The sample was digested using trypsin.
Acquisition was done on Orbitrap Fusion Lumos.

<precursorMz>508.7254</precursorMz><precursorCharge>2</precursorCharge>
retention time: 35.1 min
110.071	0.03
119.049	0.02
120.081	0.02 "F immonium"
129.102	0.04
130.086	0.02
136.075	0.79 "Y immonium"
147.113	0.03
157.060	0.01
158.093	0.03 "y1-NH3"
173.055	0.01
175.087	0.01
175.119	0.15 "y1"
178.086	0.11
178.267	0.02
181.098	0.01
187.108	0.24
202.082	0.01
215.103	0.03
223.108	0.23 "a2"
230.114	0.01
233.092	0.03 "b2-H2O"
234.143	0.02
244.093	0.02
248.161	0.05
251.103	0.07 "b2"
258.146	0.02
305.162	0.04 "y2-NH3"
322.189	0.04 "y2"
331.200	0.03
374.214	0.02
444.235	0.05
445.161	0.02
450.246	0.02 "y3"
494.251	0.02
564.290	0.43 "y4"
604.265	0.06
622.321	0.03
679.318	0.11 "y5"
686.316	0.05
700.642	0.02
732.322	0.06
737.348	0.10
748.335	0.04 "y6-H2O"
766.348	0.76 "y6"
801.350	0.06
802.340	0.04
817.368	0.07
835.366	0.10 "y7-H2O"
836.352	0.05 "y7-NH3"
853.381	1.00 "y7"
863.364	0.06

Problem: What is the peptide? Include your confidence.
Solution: YSSDNQFR
Probability correct: 0.99